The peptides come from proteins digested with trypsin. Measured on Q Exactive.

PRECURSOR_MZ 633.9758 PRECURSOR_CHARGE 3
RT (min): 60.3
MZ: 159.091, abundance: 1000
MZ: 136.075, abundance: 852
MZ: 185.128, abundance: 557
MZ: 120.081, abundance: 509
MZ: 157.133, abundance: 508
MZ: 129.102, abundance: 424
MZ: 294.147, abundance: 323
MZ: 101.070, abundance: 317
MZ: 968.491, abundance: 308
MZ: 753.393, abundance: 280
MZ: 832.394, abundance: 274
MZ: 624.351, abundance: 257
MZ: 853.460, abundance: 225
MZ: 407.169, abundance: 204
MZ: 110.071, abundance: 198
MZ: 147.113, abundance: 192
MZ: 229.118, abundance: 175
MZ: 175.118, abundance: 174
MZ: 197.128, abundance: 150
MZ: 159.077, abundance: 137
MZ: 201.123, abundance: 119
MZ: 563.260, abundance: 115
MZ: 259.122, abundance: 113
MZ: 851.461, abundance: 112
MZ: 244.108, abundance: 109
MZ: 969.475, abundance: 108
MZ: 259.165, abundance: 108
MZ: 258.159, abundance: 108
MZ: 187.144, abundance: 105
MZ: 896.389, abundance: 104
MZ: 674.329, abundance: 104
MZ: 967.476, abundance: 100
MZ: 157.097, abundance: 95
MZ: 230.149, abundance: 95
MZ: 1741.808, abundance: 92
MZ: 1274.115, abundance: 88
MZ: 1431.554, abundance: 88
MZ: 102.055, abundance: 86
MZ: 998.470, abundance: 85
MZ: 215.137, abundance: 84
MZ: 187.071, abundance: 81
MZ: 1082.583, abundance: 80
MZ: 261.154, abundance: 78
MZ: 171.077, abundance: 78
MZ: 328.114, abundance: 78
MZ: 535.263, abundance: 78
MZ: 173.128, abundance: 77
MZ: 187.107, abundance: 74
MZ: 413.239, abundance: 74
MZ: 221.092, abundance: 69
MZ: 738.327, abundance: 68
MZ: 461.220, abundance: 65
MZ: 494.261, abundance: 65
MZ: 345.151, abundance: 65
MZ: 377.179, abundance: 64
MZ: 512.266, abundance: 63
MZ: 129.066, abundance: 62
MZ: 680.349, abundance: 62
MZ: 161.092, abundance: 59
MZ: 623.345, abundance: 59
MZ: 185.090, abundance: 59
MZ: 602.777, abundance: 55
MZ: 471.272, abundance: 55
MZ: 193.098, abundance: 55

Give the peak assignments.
[(147.113, "y1 +K"), (294.147, "y2 +M(ox)"), (494.261, "y4 +TV"), (738.327, "y6 +DE"), (896.389, "y8 +SA"), (221.092, "b2 +YG"), (407.169, "b3 +W"), (563.260, "b5 +VG"), (129.102, "y1-H2O"), (230.149, "y2-CH4SO"), (674.329, "y6-CH4SO"), (193.098, "a2"), (535.263, "a5"), (101.070, "immonium Q"), (102.055, "immonium E"), (136.075, "immonium Y"), (159.091, "immonium W")]

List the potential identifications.
YGWVGVQLTSADETVM(ox)K
Confidence: firm, 99%

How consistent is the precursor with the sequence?
A theoretical m/z of 633.9767 puts the error at -1.5 ppm.